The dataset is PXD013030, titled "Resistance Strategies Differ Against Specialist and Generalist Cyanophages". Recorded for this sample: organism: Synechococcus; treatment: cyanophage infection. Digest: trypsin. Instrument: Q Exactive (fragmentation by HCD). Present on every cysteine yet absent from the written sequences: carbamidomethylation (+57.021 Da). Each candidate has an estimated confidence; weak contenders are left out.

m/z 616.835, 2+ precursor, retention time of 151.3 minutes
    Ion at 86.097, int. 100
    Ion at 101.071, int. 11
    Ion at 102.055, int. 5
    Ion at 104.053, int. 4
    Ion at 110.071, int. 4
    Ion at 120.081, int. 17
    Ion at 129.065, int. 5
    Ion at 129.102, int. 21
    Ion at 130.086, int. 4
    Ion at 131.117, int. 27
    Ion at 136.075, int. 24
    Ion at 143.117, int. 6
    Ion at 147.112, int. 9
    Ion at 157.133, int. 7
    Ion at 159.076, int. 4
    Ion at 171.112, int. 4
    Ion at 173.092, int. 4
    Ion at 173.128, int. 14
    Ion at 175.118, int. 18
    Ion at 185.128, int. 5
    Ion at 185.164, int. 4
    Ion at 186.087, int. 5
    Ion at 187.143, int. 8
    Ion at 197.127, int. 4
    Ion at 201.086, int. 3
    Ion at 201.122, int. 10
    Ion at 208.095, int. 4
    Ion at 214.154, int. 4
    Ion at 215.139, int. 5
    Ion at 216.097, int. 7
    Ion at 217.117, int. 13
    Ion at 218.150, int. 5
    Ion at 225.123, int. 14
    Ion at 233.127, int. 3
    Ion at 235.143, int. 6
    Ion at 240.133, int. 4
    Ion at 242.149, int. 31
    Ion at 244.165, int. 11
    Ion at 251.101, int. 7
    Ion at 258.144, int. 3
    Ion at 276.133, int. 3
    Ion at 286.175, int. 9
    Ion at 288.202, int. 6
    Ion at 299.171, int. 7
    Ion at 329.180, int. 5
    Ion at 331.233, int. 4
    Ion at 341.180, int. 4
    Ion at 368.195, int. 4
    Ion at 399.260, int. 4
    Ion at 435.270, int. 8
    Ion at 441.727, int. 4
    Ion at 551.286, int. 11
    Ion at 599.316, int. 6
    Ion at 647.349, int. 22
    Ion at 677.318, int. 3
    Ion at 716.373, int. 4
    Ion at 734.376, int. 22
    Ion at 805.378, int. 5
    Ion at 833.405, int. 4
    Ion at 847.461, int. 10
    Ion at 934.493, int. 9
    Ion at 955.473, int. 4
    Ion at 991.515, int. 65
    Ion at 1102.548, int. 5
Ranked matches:
#1 LQGSLSPDFIR, near certain
PTMs: none; Molecular formula: C55H89N15O17; Calculated monoisotopic mass: 1231.6561 Da; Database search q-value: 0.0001; Order not shown by the fragments: L1-Q2, P7-D8
What each peak is:
86.097: imm. L/I
101.071: imm. Q
120.081: imm. F
173.128: int(SL-CO)
175.118: y1+
186.087: int(QG)
201.122: int(SL)
214.154: a2+
225.123: b2-NH3+
240.133: int(GSL-H2O)
242.149: b2+
258.144: int(GSL)
288.202: y2+
299.171: b3+
368.195: b4-H2O+
435.270: y3+
551.286: y10-H2O++
647.349: y5+
716.373: y6-H2O+
734.376: y6+
847.461: y7+
934.493: y8+
991.515: y9+
1102.548: y10-NH3+